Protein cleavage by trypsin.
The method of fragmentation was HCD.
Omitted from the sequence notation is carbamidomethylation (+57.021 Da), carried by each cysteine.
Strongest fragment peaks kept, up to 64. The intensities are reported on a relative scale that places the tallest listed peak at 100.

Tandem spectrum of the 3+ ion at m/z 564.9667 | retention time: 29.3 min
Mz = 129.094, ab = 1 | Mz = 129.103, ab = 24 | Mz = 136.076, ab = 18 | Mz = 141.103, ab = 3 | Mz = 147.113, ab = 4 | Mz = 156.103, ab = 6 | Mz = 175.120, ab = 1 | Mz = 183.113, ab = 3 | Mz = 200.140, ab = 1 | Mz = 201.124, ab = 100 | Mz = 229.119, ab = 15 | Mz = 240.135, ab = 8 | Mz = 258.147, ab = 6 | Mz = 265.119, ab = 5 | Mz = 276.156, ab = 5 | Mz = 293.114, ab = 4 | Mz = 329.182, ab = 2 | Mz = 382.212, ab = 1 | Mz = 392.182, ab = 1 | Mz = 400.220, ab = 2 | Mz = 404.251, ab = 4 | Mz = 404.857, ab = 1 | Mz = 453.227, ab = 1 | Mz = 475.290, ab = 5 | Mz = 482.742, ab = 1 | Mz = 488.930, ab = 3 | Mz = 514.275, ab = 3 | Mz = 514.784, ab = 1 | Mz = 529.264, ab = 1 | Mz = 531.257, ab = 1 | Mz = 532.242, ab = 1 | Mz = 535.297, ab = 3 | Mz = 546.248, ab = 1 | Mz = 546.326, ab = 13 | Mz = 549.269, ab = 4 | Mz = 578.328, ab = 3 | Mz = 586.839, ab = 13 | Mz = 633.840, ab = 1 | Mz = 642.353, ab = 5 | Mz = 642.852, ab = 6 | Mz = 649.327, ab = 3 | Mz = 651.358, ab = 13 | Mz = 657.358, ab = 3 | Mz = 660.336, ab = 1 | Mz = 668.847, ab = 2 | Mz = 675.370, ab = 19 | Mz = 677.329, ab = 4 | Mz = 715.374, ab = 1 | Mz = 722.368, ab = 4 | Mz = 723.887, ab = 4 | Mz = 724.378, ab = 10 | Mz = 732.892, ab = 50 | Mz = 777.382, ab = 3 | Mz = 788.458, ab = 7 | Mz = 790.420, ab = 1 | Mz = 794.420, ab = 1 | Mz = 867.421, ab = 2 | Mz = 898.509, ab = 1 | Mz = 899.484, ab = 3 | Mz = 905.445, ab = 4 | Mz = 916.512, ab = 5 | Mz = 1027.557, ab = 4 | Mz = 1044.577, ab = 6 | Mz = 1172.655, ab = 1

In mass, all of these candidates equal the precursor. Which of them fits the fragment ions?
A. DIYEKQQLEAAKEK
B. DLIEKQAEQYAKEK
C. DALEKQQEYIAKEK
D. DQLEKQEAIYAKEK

Option A. Per candidate, the matched b and y ions number 19 for A, 6 for B, 4 for C and 5 for D.

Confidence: confident
Labelled peaks: {"a2": 201.124, "y12^2": 732.892, "y1-H2O": 129.103, "y6": 675.370, "immonium Y": 136.076, "b2": 229.119, "y11^2": 651.358, "y5": 546.326, "y10^2": 586.839, "y12-NH3^2": 724.378, "y7": 788.458, "y11-NH3^2": 642.852, "y9": 1044.577, "y2-H2O": 258.147, "y11-H2O^2": 642.353, "y4": 475.290, "internal YE-CO": 265.119, "y8": 916.512, "y2": 276.156, "internal YEKQ": 549.269, "y9-NH3": 1027.557, "internal YE": 293.114, "b7": 905.445, "y12-H2O^2": 723.887, "y1": 147.113, "y3": 404.251, "b6": 777.382, "y9-NH3^2": 514.275, "y12^3": 488.930, "b5": 649.327, "y8-NH3": 899.484, "y10-NH3^2": 578.328, "y6-H2O": 657.358, "y6-H2O^2": 329.182, "internal EAAK": 400.220, "internal AK": 200.140, "b3": 392.182, "y8-H2O": 898.509, "b7^2": 453.227, "y10": 1172.655}